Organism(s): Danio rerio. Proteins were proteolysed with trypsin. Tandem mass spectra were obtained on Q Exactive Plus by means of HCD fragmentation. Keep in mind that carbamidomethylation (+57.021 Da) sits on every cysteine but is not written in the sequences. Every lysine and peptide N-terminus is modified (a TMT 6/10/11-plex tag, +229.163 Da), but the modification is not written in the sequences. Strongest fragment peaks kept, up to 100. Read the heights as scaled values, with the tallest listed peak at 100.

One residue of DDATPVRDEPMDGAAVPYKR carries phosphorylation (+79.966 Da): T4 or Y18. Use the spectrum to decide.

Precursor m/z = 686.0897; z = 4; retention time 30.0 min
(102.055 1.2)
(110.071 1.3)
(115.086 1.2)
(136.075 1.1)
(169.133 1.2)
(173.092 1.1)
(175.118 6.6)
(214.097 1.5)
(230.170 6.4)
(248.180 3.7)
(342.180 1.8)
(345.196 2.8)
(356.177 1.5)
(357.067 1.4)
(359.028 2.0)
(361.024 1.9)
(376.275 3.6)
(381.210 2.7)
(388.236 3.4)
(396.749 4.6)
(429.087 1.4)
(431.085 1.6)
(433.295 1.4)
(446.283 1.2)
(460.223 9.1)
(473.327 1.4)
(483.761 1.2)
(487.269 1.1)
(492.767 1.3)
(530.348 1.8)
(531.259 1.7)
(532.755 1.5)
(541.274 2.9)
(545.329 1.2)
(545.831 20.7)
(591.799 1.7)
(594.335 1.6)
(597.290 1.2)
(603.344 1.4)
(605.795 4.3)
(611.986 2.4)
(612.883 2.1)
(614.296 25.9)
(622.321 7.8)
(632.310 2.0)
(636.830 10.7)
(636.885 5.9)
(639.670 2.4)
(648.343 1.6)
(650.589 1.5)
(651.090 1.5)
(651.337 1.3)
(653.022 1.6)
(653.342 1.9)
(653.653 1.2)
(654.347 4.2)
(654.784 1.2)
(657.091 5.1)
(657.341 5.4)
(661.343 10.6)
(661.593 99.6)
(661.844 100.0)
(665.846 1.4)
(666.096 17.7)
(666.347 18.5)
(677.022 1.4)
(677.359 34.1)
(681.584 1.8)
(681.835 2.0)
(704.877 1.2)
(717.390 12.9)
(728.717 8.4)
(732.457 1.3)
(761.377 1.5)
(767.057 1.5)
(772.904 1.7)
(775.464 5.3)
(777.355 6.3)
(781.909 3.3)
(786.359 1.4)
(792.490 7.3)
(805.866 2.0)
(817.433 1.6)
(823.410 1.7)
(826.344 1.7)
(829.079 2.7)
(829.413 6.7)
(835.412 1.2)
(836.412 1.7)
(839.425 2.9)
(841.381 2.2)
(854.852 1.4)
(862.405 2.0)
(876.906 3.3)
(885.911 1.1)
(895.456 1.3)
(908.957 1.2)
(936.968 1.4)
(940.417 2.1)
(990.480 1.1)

Compatible with y8(2+) at 545.831, y16(3+) at 677.359 and y11(2+) at 717.390: T4. Not compatible: Y18. T4 is the modified position, so the peptide reads DDAT(ph)PVRDEPMDGAAVPYKR.

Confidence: 0.99
Marked peaks:
102.055	immonium E
136.075	immonium Y
175.118	y1
230.170	whole tag
345.196	b1
388.236	y4-17(2+)
396.749	y4(2+)
446.283	y5(2+)
460.223	b2
483.761	b7-98(2+)
531.259	b3
532.755	b7(2+)
541.274	b8-98(2+)
545.831	y8(2+)
594.335	y9-18(2+)
603.344	y9(2+)
605.795	b9-98(2+)
611.986	y14(3+)
614.296	b4-98
654.784	b9(2+)
661.593	p-98(4+)
661.844	p-98(4+) iso1
677.359	y16(3+)
681.584	p-18(4+)
681.835	p-17(4+)
717.390	y11(2+)
761.377	y18(3+)
772.904	y12-18(2+)
775.464	y4-17
777.355	b12-98(2+)
781.909	y12(2+)
792.490	y4
805.866	b13-98(2+)
826.344	b12(2+)
839.425	y13(2+)
841.381	b14-98(2+)
854.852	b13(2+)
876.906	b15-98(2+)
908.957	y14-17(2+)